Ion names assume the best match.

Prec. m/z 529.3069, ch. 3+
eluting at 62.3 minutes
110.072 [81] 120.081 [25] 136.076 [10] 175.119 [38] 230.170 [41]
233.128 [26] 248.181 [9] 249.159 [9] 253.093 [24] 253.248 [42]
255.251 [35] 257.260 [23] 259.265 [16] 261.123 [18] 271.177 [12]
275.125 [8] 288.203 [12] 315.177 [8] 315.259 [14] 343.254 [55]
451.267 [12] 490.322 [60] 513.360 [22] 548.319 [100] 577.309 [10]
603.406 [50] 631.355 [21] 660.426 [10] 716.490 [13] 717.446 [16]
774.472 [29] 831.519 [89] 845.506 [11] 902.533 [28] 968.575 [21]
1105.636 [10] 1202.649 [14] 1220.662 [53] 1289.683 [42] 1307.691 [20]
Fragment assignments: y1+ (175.119), y5+ (577.309), b1+ (343.254), a1+ (315.259), a3+ (513.360), imm H (110.072), imm F (120.081), cleaved tag (230.170)
Assignment: (+229.16)-LPTLAFHFSPAR (highly likely)
PTMs: a TMT 6/10/11-plex tag on the N-terminus; Formula: C73[13C]4H117N18[15N]O17; Precursor error: +0.6 ppm; Intensity explained: 25%; Backbone bonds with an ion: 3 of 11; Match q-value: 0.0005; Protein: PH domain-containing protein (KIW84_025116, A0A9D4YHF3); Protein's organism: Pisum sativum; Order not fixed by the main ion series: P2-H7, F8-A11
Another precursor seems to contribute: (+229.16)-LFLLDHHDSIM(+15.99)PYLR (4+), giving y2+ (288.203), y3+ (451.267), b2+ (490.322), y4+ (548.319), b3+ (603.406), b4+ (716.490), b5+ (831.519), b6+ (968.575), b7+ (1105.636), b8+ (1220.662), b9+ (1307.691)

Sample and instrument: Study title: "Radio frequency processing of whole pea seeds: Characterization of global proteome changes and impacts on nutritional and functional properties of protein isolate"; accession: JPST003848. Material from Lathyrus oleraceus subsp. oleraceus was analysed. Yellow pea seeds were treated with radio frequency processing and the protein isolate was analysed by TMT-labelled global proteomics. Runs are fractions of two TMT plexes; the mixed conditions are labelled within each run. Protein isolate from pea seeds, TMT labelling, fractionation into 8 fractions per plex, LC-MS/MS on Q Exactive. Conditions of this sample: material: seed protein isolate. Proteolysis was carried out with trypsin. For these measurements the instrument was Q Exactive.